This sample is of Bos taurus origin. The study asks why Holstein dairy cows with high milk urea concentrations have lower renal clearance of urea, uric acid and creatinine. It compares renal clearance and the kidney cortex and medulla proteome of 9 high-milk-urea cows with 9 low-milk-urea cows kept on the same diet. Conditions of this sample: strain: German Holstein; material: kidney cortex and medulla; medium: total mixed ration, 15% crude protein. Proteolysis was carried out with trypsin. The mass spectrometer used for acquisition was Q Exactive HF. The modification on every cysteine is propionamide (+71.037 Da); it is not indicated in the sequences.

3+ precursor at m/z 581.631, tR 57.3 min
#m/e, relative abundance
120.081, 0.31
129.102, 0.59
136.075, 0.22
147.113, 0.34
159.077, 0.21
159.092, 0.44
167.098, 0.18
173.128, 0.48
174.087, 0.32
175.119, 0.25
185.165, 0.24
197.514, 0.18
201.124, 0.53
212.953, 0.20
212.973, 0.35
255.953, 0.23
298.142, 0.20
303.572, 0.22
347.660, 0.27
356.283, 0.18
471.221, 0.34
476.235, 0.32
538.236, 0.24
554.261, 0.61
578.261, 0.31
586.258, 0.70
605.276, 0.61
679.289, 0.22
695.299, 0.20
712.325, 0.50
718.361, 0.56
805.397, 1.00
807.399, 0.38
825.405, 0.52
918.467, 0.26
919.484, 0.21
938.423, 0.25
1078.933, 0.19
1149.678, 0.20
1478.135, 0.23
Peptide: PSSQAPSGLLSLEAEEK (99%)
PTMs: none
Calculated monoisotopic mass: 1741.8734 Da
Share of listed intensity explained: 39%
Protein: Phosphopantothenate--cysteine ligase (PPCS, A0A3S5ZP75)
Location: 107-123
Species: Bos taurus
Observed mass: 1741.871 Da
Stretches of unproven order: P1-A5, P6-G8, A14-E16
Explained peaks: 129.102: y1-H2O | 147.113: y1 | 471.221: b5 | 476.235: y4 | 605.276: y5 | 695.299: b8-NH3 | 712.325: b8 | 718.361: y6 | 805.397: y7 | 807.399: b9-H2O | 825.405: b9